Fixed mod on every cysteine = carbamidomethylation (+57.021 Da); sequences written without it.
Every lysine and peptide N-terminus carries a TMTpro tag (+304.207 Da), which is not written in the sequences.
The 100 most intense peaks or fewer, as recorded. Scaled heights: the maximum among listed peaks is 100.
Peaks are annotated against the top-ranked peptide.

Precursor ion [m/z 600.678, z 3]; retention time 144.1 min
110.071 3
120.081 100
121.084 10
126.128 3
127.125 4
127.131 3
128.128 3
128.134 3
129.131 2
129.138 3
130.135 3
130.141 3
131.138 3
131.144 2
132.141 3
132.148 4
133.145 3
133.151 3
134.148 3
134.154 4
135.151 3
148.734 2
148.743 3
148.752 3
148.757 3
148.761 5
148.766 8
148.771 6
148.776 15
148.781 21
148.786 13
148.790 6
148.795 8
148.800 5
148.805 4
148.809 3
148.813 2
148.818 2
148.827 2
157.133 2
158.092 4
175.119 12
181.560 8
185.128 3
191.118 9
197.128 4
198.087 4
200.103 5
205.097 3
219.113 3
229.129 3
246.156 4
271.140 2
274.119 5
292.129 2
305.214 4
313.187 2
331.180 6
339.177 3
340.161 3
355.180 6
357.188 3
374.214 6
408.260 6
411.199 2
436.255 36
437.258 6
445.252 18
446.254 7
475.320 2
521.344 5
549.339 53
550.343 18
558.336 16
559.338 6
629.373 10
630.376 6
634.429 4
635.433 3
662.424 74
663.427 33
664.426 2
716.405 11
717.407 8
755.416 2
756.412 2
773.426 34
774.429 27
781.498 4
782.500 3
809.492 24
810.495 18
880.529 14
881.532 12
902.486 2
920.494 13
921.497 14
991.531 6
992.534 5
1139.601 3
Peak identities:
120.08	immonium F
121.08	immonium F 13C
126.13	reporter
127.13	reporter
127.13	reporter
128.13	reporter
128.13	reporter
129.13	reporter
129.14	reporter
130.14	reporter
130.14	reporter
131.14	reporter
131.14	reporter
132.14	reporter
132.15	reporter
133.15	reporter
133.15	reporter
134.15	reporter
134.15	reporter
135.15	reporter
157.13	internal AL-CO
158.09	y1-NH3+
175.12	y1+
185.13	internal AL
191.12	internal FA-CO
200.10	internal AQ
205.10	internal FG
219.11	internal FA
229.13	y2-NH3+
246.16	y2+
271.14	internal AQA
274.12	internal FGS-H2O
292.13	internal FGS
305.21	tag ion
313.19	internal LAQ
357.19	y3-NH3+
374.21	y3+
408.26	a1+
436.26	b1+
437.26	b1+ 13C
445.25	y4+
446.25	y4+ 13C
521.34	a2+
549.34	b2+
550.34	b2+ 13C
558.34	y5+
559.34	y5+ 13C
629.37	y6+
630.38	y6+ 13C
634.43	a3+
635.43	a3+ 13C
662.42	b3+
663.43	b3+ 13C
664.43	b3+ 13C2
716.41	y7+
717.41	y7+ 13C
755.42	y8-H2O+
773.43	y8+
774.43	y8+ 13C
781.50	a4+
782.50	a4+ 13C
809.49	b4+
810.50	b4+ 13C
880.53	b5+
881.53	b5+ 13C
902.49	y9-H2O+
920.49	y9+
921.50	y9+ 13C
991.53	y10+
992.53	y10+ 13C
Top hit: MILFAFGSALAQAR (near certain)
Mods: only the fixed ones
Theoretical neutral mass: 1799.0089 Da
Matched intensity: 83%
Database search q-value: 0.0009

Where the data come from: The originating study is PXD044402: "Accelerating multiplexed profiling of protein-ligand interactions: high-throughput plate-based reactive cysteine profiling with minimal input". The origin of the sample is Homo sapiens. Sample conditions: strain: HEK293T; material: cell lysate; extract: DBIA-labelled cysteine peptides, streptavidin enrichment. Protease used: trypsin. Instrument used: Orbitrap Eclipse. Fragmentation used: HCD.